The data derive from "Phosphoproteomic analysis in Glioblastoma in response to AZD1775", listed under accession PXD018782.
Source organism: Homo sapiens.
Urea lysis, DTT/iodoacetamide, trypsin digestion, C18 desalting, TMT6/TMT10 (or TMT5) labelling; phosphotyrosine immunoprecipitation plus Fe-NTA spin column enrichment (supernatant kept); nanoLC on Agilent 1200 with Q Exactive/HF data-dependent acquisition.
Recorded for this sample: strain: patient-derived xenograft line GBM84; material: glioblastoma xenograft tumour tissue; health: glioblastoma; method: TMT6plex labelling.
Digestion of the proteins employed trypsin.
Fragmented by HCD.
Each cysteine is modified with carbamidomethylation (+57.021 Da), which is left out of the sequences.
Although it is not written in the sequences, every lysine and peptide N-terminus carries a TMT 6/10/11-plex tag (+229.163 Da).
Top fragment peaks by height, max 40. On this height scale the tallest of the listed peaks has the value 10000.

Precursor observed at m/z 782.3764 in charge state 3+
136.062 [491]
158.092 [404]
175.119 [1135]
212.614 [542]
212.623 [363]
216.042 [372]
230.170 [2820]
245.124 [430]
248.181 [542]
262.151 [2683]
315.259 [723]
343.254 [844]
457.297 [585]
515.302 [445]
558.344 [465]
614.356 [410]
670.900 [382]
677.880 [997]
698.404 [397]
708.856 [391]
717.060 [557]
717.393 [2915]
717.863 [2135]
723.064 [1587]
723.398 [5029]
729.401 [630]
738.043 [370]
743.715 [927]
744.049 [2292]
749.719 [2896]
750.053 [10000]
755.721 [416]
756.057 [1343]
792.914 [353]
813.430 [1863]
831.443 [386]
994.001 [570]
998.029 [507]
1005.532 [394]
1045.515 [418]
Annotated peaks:
y(1) +R 175.12
y(2) +S 262.15
y(10)(2+) 717.86
b(1) +I 343.25
b(2) +N 457.30
b(3) +T 558.34
y(1)-NH3 158.09
y(2)-NH3 245.12
y(10)-H2O(2+) 708.86
b(5)-H3PO4 698.40
b(6)-H3PO4 813.43
b(8)-H3PO4(2+) 614.36
b(9)-H3PO4(2+) 670.90
a(1) 315.26
parent-H3PO4(3+) 749.72
imm(Y(ph)) 216.04
tag ion 230.17
Match: INTAS(+79.97)DGKLY(+79.97)VSSESR
P(correct): 0.85
Lower-ranked matches: INTAS(+79.97)DGKLYVS(+79.97)SESR - 0.05
PTMs: phosphorylation on S5 and phosphorylation on Y10
Molecular formula: C88[13C]8H161N23[15N]2O38P2
Calculated mass: 2344.1119 Da
Precursor error: -1.9 ppm
Matched intensity: 37%
Backbone bonds with an ion: 6 of 15
Source protein: Tyrosine-protein kinase ABL1 (ABL1, P00519)
Location: 176-191
Organism: Homo sapiens
Residues whose order the peaks leave open: A4-D6, G7-E14